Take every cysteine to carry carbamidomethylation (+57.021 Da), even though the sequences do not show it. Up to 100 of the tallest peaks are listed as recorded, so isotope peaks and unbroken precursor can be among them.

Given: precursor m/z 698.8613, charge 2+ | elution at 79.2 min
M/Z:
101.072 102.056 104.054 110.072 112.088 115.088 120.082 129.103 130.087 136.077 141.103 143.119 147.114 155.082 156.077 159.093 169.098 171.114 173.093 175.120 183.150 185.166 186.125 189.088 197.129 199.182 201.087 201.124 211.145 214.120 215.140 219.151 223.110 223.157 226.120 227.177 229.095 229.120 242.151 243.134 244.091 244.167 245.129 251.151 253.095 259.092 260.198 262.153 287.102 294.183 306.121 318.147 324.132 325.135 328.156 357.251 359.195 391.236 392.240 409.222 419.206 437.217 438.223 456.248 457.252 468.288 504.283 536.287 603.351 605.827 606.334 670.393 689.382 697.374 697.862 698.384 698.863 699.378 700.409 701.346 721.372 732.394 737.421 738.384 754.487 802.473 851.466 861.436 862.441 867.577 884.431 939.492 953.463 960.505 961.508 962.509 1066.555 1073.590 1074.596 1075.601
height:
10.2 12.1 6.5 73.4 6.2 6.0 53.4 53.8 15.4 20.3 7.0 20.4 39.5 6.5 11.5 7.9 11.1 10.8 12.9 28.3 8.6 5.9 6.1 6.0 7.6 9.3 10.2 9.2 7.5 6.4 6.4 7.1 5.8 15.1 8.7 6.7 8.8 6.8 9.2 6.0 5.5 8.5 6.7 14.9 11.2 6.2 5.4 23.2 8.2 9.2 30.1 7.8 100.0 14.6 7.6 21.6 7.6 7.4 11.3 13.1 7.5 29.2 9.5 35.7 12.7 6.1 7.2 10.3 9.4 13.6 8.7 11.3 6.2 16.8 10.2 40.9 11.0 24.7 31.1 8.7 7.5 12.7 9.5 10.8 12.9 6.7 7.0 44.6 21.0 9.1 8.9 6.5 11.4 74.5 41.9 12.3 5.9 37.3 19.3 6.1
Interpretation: ADHLVEEVLESR - very strong, 99%
Calculated monoisotopic mass: 1395.6994 Da
Share of listed intensity explained: 44%
Source protein: glycine--tRNA ligase (GRS1, Q5A2A5)
Protein positions: 105-116
Fragment matches: 102.06 -> immonium E | 110.07 -> immonium H | 112.09 -> immonium R-NH3 | 175.12 -> y1 | 245.13 -> y2-NH3 | 262.15 -> y2 | 306.12 -> b3-H2O | 324.13 -> b3 | 325.14 -> b3 M+1 | 409.22 -> a4 | 419.21 -> b4-H2O | 437.22 -> b4 | 438.22 -> b4 M+1 | 504.28 -> y4 | 536.29 -> b5 | 603.35 -> y5 | 605.83 -> y10 2+ | 606.33 -> y10 2+ M+1 | 698.86 -> precursor 2+ | 732.39 -> y6 | 861.44 -> y7 | 862.44 -> y7 M+1 | 960.51 -> y8 | 961.51 -> y8 M+1 | 962.51 -> y8 M+2 | 1073.59 -> y9 | 1074.60 -> y9 M+1 | 1075.60 -> y9 M+2

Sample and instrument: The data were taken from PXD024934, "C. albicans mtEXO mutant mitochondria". The material is from Candida albicans. The sample: material: isolated mitochondria; extract: FASP trypsin digest. Proteins were proteolysed with trypsin. The spectra come from LTQ Orbitrap Elite, and fragmentation was by HCD.